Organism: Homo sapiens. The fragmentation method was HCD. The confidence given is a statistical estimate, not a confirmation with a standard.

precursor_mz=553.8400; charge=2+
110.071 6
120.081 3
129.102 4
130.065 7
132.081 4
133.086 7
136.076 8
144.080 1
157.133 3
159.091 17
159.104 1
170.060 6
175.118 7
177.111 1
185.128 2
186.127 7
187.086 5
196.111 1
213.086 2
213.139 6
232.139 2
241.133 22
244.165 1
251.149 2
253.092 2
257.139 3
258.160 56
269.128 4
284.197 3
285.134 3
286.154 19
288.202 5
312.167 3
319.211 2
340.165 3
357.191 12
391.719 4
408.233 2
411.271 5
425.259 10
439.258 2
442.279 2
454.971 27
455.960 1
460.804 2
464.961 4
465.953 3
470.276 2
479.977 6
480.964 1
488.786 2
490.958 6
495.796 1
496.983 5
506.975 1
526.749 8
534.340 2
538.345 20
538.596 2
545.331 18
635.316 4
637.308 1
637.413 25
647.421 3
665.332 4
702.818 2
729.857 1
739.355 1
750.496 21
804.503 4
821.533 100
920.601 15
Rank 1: WVALVLHLR
How sure: 90%
Modified residues: none | Calculated monoisotopic mass: 1105.6760 Da | Share of listed intensity explained: 65% | Bonds covered: 8 of 8 | Species: Homo sapiens | Observed mass: 1105.665 Da
What each peak is: 110.071 [imm. H], 157.133 [internal AL-CO], 159.091 [imm. W], 175.118 [y1], 185.128 [internal AL], 251.149 [internal LH], 258.160 [a2], 284.197 [internal VAL], 286.154 [b2], 288.202 [y2], 319.211 [y5++], 357.191 [b3], 408.233 [y3-NH3], 411.271 [y7++], 425.259 [y3], 442.279 [a4], 460.804 [y8++], 470.276 [b4], 538.345 [y4], 545.331 [prec-NH3++], 637.413 [y5], 750.496 [y6], 804.503 [y7-NH3], 821.533 [y7], 920.601 [y8]